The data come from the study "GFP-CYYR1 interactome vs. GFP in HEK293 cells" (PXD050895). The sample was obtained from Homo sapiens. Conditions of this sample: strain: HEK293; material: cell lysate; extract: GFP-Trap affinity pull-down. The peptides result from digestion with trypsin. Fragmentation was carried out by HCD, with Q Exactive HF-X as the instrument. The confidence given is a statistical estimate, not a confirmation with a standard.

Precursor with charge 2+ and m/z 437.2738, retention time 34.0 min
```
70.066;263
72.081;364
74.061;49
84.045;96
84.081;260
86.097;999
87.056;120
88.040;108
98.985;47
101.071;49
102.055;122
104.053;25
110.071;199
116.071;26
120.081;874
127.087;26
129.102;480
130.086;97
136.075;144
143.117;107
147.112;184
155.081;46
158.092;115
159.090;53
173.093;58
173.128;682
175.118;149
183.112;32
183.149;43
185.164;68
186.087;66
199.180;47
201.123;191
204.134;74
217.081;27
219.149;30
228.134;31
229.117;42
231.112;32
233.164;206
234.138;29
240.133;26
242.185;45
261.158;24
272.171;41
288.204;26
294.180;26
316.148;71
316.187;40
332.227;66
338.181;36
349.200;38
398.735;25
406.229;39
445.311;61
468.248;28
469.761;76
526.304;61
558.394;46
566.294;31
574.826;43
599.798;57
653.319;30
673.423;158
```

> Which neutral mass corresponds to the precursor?
872.533 Da, which is the difference m/z − 1.00728 multiplied by 2.

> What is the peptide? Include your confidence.
SLDILKGK
Probability correct: 0.99

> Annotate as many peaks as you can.
84.081 Imm-K-NH3, 86.097 Imm-L/I, 88.040 Imm-D, 129.102 y1-H2O, 130.086 y1-NH3, 147.112 y1, 173.128 a2, 183.112 b2-H2O, 201.123 b2, 204.134 y2, 316.148 b3, 332.227 y3, 445.311 y4, 558.394 y5, 673.423 y6

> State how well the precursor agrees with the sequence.
Taking 437.2738 as the calculated m/z, the error equals -0.1 ppm.

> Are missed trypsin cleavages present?
The number of missed sites is 1: after K6.